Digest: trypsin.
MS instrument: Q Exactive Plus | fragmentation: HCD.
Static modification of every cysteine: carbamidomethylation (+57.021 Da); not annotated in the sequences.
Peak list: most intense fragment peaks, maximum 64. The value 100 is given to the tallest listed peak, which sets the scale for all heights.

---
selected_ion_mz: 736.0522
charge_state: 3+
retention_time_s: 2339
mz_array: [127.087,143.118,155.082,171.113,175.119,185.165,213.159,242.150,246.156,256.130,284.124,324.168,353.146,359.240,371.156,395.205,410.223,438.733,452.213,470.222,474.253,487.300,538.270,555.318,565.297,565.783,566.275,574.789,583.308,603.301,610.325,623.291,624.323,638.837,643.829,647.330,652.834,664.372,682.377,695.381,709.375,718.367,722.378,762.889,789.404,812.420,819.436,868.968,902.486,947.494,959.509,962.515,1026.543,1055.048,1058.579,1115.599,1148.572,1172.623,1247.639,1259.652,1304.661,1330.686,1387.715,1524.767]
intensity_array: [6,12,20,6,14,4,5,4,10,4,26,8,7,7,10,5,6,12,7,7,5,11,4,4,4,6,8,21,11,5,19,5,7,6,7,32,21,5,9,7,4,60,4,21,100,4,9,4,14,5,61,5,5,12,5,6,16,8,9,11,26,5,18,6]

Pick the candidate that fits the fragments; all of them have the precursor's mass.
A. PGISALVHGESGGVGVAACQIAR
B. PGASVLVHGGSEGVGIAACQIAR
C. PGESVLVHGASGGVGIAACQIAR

Answer: C

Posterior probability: 0.99
Fragment ions: 127.087 a2, 143.118 GI-CO internal, 155.082 b2, 171.113 GI internal, 175.119 y1, 185.165 VL-CO internal, 213.159 VL internal, 242.150 QI internal, 246.156 y2, 256.130 a3, 284.124 b3, 324.168 y5^2, 353.146 b4-H2O, 359.240 y3, 371.156 b4, 395.205 y7^2, 410.223 b8^2, 438.733 b9^2, 452.213 b5-H2O, 470.222 b5, 474.253 b10^2, 487.300 y4, 555.318 a6, 565.297 b6-H2O, 565.783 b13-H2O^2, 574.789 b13^2, 583.308 b6, 624.323 b14^2, 643.829 b15-H2O^2, 647.330 y5, 652.834 b15^2, 664.372 b7-H2O, 682.377 b7, 709.375 b16^2, 718.367 y6, 762.889 y16^2, 789.404 y7, 812.420 y17^2, 819.436 b8, 868.968 y18^2, 902.486 y8, 947.494 b10, 959.509 y9, 1026.543 y21^2, 1055.048 y22^2, 1058.579 y10, 1115.599 y11, 1148.572 b13, 1172.623 y12, 1247.639 b14, 1259.652 y13, 1304.661 b15, 1330.686 y14, 1387.715 y15, 1524.767 y16